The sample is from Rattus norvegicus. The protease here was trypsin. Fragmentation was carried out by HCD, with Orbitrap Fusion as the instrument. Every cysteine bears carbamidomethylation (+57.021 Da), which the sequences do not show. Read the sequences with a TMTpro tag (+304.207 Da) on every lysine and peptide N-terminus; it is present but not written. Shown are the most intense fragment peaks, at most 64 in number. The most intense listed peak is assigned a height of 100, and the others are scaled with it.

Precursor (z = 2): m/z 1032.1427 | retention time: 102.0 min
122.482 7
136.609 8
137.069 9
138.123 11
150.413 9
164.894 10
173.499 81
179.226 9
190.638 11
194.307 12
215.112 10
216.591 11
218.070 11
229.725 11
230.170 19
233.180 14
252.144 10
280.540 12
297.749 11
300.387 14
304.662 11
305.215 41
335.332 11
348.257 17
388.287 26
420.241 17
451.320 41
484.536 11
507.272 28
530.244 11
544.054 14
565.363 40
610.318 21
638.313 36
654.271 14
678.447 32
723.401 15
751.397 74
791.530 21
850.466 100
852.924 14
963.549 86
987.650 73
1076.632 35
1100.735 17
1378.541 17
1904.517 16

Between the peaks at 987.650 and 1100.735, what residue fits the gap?
The match is leucine or isoleucine (L/I): gap 113.085, residue mass 113.084.

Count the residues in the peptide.
It contains 13 residues.

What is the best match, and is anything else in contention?
DSMLVLLPVLLNK
Conf.: very strong, 99%

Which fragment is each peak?
305.215 = intact tag; 420.241 = b1; 451.320 = y1; 507.272 = b2; 565.363 = y2; 610.318 = a3; 638.313 = b3; 678.447 = y3; 723.401 = a4; 751.397 = b4; 791.530 = y4; 850.466 = b5; 963.549 = b6; 987.650 = y6; 1076.632 = b7; 1100.735 = y7